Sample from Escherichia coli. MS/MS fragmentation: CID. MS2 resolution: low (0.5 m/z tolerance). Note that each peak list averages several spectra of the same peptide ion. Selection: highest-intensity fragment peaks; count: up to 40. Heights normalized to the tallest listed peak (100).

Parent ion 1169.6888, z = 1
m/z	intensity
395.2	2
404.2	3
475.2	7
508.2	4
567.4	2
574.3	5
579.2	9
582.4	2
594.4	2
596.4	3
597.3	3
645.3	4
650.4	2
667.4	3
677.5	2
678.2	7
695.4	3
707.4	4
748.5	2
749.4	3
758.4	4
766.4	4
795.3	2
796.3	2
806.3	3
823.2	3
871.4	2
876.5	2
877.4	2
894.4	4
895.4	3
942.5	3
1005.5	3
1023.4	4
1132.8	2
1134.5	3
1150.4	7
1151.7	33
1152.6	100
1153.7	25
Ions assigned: 574.3 is y6, 645.3 is y7 +A, 758.4 is y8 +L, 942.5 is y10 +AI, 1005.5 is b11-18, 1151.7 is precursor-18, 1152.6 is precursor-17
Peptide: QVAILAVAGAEK
How sure: 99%
Modifications: none
Formula: C52H92N14O16
Explained intensity: 54%
Bond coverage: 4 of 11
Protein's organism: Escherichia coli
Order not shown by the fragments: Q1-V2, A3-I4, V7-K12